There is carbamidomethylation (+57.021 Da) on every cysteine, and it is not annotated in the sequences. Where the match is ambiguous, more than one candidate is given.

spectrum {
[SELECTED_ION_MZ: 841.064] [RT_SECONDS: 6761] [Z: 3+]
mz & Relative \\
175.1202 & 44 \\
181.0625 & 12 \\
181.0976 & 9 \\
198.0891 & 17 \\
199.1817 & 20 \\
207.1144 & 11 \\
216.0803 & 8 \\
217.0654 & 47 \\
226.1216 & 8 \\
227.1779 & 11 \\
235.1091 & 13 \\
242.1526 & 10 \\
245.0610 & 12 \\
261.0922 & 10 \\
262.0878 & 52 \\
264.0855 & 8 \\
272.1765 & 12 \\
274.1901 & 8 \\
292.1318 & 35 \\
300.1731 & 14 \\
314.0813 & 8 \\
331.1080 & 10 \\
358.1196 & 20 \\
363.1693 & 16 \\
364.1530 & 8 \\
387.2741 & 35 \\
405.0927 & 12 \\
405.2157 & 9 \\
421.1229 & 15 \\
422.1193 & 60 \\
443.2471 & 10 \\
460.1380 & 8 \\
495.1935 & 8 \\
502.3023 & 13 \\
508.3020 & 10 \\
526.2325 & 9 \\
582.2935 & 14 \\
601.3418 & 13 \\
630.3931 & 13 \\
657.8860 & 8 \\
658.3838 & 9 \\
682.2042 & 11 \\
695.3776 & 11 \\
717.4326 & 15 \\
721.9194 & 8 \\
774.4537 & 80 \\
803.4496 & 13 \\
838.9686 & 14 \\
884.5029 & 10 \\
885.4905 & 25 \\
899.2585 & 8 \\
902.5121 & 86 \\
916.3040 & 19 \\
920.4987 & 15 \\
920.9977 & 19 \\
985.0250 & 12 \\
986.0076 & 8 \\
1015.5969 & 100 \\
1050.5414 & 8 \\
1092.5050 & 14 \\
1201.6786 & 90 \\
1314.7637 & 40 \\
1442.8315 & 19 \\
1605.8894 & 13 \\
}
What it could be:
1. M(+15.99)NCMEYAYQLWLQGSKDIVR, 99%
Modifications: oxidation on M1 | Elemental formula: C110H169N29O33S3 | Intensity explained: 84% | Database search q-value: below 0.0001
Fragment annotation:
- 175.1202: y1
- 198.0891: b2-CH4SO
- 207.1144: internal YA-CO
- 235.1091: internal YA
- 242.1526: internal QL
- 245.0610: b2-NH3
- 261.0922: internal ME
- 262.0878: b2
- 272.1765: internal LW-CO
- 274.1901: y2
- 292.1318: internal YQ
- 300.1731: internal LW
- 358.1196: b3-CH4SO
- 363.1693: internal AYQ
- 364.1530: internal EYA
- 387.2741: y3
- 405.0927: b3-NH3
- 405.2157: internal YQL
- 421.1229: internal CME
- 422.1193: b3
- 443.2471: y8-NH3 2+
- 495.1935: internal MEYA
- 502.3023: y4
- 508.3020: y9 2+
- 526.2325: internal YAYQ
- 601.3418: y10 2+
- 630.3931: y5
- 657.8860: y11 2+
- 658.3838: y11 2+ iso1
- 682.2042: b5
- 717.4326: y6
- 721.9194: y12 2+
- 774.4537: y7
- 803.4496: y13 2+
- 838.9686: y14 2+
- 884.5029: y8-H2O
- 885.4905: y8-NH3
- 902.5121: y8
- 916.3040: b7
- 920.4987: y15 2+
- 920.9977: y15 2+ iso1
- 985.0250: y16 2+
- 1015.5969: y9
- 1050.5414: y17 2+
- 1201.6786: y10
- 1314.7637: y11
- 1442.8315: y12
- 1605.8894: y13

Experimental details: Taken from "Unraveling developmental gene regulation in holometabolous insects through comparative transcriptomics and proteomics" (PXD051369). Source species: Bombyx mori. Sample details: material: whole animal; time: egg, freshly laid (white); stage: egg. Digestion protease: trypsin. MS instrument: Orbitrap Exploris 480 | fragmentation: HCD.